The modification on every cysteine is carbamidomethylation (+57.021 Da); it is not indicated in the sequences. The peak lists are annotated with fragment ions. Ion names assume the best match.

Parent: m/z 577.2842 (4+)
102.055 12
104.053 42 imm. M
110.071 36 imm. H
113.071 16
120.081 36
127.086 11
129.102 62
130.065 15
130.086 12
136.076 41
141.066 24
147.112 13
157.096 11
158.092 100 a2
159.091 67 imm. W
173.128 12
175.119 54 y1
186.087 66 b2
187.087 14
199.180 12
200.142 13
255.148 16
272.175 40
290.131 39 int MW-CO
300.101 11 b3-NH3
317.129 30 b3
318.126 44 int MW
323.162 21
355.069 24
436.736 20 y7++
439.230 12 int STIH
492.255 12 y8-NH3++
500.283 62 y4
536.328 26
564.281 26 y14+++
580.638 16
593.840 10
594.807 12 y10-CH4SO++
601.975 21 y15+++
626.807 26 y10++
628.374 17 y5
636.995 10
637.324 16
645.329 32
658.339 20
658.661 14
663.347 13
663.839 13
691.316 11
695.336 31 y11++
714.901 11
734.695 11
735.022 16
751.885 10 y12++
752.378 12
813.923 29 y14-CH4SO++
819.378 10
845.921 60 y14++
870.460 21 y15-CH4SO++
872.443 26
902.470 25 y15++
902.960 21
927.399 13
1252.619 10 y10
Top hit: NAMWLSTIHHDQPM(+15.99)KPLDR
Reliability: 99%
Modified residues: oxidation on M14
Elemental formula: C100H156N30O29S2
Monoisotopic mass: 2305.1096 Da
Precursor mass error: -0.8 ppm
Backbone bonds with an ion: 11 of 18
Neutral mass: 2305.108 Da

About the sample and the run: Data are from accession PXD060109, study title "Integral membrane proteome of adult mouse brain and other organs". The sample originates from Mus musculus. Sample conditions: genotype: wild type; material: kidney; extract: integral membrane fraction (carbonate-extracted); time: adult. The digestion used trypsin.